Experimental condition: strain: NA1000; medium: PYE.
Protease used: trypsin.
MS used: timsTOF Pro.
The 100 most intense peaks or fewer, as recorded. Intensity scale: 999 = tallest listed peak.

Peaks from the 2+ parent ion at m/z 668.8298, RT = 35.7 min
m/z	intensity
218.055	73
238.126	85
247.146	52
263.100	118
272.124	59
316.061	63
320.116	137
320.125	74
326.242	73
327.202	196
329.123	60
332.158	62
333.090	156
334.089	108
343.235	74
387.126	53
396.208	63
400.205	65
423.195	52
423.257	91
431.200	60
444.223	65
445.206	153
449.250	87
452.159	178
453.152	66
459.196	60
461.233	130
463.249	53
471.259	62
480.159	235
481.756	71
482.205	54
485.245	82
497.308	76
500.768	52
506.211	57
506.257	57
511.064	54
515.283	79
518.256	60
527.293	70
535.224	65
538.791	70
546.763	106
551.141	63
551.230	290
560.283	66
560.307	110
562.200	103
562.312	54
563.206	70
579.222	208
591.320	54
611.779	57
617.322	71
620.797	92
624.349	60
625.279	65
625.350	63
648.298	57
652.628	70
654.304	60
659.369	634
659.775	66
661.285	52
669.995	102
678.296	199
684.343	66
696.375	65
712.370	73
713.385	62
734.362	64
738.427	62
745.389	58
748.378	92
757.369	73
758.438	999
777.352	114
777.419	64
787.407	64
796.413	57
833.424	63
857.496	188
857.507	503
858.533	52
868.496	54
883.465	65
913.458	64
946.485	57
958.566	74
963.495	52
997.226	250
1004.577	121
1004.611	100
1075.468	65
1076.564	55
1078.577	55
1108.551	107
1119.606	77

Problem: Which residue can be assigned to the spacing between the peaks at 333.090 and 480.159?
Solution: They sit 147.069 apart, and that matches phenylalanine (F) (residue mass 147.068).

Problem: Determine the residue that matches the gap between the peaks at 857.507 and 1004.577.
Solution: The gap amounts to 147.070; the matching residue is phenylalanine (F) at residue mass 147.068.

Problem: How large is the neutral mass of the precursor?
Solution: Evaluating 2 × (m/z − 1.00728) gives 1335.645 Da.

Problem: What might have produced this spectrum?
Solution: C[+57.0215]GDFVVVINADK
Confidence: 99%
Lower-ranked matches: n/a

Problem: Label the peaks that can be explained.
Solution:
- internal GDF, 320.13
- internal VIN, 327.20
- b3+, 333.09
- a4+, 452.16
- b4+, 480.16
- a5+, 551.23
- y5+, 560.31
- b5+, 579.22
- y6+, 659.37
- b6+, 678.30
- y7+, 758.44
- b7+, 777.35
- y8+, 857.51
- y9+, 1004.58
- y10+, 1119.61

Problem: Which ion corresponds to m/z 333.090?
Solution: Assignment for m/z 333.090: b3+, i.e. the first 3 residues (CGD), charge 1+.

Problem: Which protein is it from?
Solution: Large ribosomal subunit protein uL13 (rplM, A0A0H3C7X8), residues 52 to 63.

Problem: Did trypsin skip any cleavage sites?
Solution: The peptide contains none.

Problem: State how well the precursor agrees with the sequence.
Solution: The computed m/z is 668.8319; the error is therefore -3.2 ppm.